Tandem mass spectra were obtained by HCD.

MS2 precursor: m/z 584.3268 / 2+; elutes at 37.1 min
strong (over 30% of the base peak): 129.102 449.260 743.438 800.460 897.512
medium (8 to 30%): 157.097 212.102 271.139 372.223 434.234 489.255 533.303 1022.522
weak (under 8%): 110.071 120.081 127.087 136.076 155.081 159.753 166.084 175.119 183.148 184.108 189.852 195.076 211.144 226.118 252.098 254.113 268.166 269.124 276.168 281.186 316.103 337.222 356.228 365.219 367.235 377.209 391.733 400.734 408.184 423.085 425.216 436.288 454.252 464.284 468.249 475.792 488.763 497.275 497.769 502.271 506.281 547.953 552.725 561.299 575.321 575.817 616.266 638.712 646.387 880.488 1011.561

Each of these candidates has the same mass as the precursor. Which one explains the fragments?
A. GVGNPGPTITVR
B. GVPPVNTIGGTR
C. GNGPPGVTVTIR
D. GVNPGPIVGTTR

Answer: D (GVNPGPIVGTTR).

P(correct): 99%
Matched peaks: 175.119 = y1, 276.168 = y2, 377.209 = y3, 434.234 = y4, 533.303 = y5, 646.387 = y6, 743.438 = y7, 372.223 = y7++, 800.460 = y8, 400.734 = y8++, 897.512 = y9, 449.260 = y9++, 1011.561 = y10, 506.281 = y10++, 157.097 = b2, 271.139 = b3, 425.216 = b5, 391.733 = y8-H2O++, 880.488 = y9-NH3, 497.275 = y10-H2O++, 497.769 = y10-NH3++, 254.113 = b3-NH3, 408.184 = b5-NH3, 129.102 = a2, 575.321 = precursor-H2O++, 575.817 = precursor-NH3++, 127.087 = int PG-CO, 155.081 = int PG, 183.148 = int PI-CO, 184.108 = int NP-CO, 211.144 = int PI, 212.102 = int NP, 268.166 = int GPI, 269.124 = int NPG, 365.219 = int PGPI, 367.235 = int GPIV, 464.284 = int PGPIV